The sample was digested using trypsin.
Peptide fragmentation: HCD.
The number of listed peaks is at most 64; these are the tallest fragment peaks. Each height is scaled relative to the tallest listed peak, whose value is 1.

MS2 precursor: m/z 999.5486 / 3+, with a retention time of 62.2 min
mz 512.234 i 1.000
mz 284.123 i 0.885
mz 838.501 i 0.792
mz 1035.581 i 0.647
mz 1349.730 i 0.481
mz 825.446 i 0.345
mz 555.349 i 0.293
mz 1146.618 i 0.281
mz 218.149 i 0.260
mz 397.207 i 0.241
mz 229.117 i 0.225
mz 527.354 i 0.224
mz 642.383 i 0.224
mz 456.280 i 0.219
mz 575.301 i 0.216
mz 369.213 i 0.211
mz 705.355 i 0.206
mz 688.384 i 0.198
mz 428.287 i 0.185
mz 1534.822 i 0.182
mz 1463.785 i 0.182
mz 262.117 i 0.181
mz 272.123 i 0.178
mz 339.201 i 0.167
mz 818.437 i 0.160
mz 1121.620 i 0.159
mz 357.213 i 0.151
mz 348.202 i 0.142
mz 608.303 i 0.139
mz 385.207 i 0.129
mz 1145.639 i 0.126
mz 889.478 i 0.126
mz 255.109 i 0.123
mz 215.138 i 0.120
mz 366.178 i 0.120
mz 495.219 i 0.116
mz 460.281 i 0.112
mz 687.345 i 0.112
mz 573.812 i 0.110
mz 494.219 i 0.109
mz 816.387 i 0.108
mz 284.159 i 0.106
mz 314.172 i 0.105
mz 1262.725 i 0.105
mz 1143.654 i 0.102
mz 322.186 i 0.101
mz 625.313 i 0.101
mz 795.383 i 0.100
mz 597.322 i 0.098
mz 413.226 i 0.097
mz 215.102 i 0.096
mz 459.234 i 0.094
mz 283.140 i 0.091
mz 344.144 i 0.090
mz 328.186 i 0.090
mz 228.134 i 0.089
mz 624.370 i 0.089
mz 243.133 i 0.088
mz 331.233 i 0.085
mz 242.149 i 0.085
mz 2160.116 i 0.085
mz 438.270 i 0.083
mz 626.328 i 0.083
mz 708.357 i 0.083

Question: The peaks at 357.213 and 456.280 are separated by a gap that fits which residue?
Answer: A difference of 99.067 is observed; it matches valine (V), residue mass 99.068.

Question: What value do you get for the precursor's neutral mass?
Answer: With 1.00728 as the proton mass, (m/z − 1.00728) × 3 = 2995.624 Da.

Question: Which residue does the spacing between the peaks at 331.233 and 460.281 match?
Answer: Between the peaks lies a gap of 129.048, matching glutamate (E), for which the residue mass is 129.043.

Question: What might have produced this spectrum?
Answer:
#1 KLDVVSPVPADIDIANSVQPIHIDEIAK (99%)

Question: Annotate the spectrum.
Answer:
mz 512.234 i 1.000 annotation int. PADID
mz 284.123 i 0.885 annotation int. PAD
mz 838.501 i 0.792 annotation b8
mz 1035.581 i 0.647 annotation y9
mz 1349.730 i 0.481 annotation b13
mz 825.446 i 0.345 annotation y7
mz 555.349 i 0.293 annotation b5
mz 1146.618 i 0.281 annotation y10-NH3
mz 218.149 i 0.260 annotation y2
mz 397.207 i 0.241 annotation int. PADI
mz 229.117 i 0.225 annotation int. LD
mz 527.354 i 0.224 annotation a5
mz 642.383 i 0.224 annotation b6
mz 456.280 i 0.219 annotation b4
mz 575.301 i 0.216 annotation y5
mz 369.213 i 0.211 annotation none
mz 705.355 i 0.206 annotation int. PIHIDE
mz 688.384 i 0.198 annotation y6
mz 428.287 i 0.185 annotation a4
mz 1534.822 i 0.182 annotation y14
mz 1463.785 i 0.182 annotation y13
mz 262.117 i 0.181 annotation none
mz 272.123 i 0.178 annotation none
mz 339.201 i 0.167 annotation b3-H2O
mz 818.437 i 0.160 annotation none
mz 1121.620 i 0.159 annotation b11
mz 357.213 i 0.151 annotation b3
mz 348.202 i 0.142 annotation int. PIH
mz 608.303 i 0.139 annotation none
mz 385.207 i 0.129 annotation none
mz 1145.639 i 0.126 annotation y10-H2O
mz 889.478 i 0.126 annotation none
mz 255.109 i 0.123 annotation none
mz 215.138 i 0.120 annotation int. EI-CO
mz 366.178 i 0.120 annotation int. HID
mz 495.219 i 0.116 annotation int. HIDE
mz 460.281 i 0.112 annotation y4
mz 687.345 i 0.112 annotation none
mz 573.812 i 0.110 annotation y10-NH3++
mz 494.219 i 0.109 annotation none
mz 816.387 i 0.108 annotation none
mz 284.159 i 0.106 annotation int. VSP
mz 314.172 i 0.105 annotation int. DVV
mz 1262.725 i 0.105 annotation none
mz 1143.654 i 0.102 annotation none
mz 322.186 i 0.101 annotation none
mz 625.313 i 0.101 annotation none
mz 795.383 i 0.100 annotation none
mz 597.322 i 0.098 annotation none
mz 413.226 i 0.097 annotation y7++
mz 215.102 i 0.096 annotation int. DV
mz 459.234 i 0.094 annotation none
mz 283.140 i 0.091 annotation none
mz 344.144 i 0.090 annotation int. DID
mz 328.186 i 0.090 annotation int. LDV
mz 228.134 i 0.089 annotation int. VQ
mz 624.370 i 0.089 annotation b6-H2O
mz 243.133 i 0.088 annotation int. EI
mz 331.233 i 0.085 annotation y3
mz 242.149 i 0.085 annotation none
mz 2160.116 i 0.085 annotation none
mz 438.270 i 0.083 annotation b4-H2O
mz 626.328 i 0.083 annotation none
mz 708.357 i 0.083 annotation none

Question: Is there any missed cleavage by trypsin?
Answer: 1; cleavage was missed after K1.

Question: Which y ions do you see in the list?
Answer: y2, y3, y4, y5, y6, y7, y9, y13 and y14.